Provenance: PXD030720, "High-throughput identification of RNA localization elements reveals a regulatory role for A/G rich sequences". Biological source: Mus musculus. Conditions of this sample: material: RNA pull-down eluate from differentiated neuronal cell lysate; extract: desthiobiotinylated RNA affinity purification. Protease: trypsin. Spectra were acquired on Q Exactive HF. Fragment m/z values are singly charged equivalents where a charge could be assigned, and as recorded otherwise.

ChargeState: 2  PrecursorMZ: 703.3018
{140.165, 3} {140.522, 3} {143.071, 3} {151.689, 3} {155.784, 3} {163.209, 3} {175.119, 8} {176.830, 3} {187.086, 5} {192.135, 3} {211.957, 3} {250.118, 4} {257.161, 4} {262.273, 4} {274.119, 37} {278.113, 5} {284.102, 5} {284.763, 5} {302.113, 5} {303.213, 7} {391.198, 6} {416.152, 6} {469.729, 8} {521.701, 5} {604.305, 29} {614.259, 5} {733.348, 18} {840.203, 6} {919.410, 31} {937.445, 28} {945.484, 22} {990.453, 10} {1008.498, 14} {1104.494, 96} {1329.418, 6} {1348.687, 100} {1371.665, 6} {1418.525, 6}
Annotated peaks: y1 +R 175.12; y6 604.31; y7 +E 733.35; y9 +GE 919.41; y10 +A 990.45; y12 +GG 1104.49; b2 +DW 302.11; b4 +GG 416.15; b2-H2O 284.10; a2 274.12
Likeliest peptide: DWGGAGEEGPSTSR
Match confidence: good, 90%
Competing matches: n/a
Chemical formula: C57H84N18O24
Mass error: -1.1 ppm
Bonds covered: 6 of 13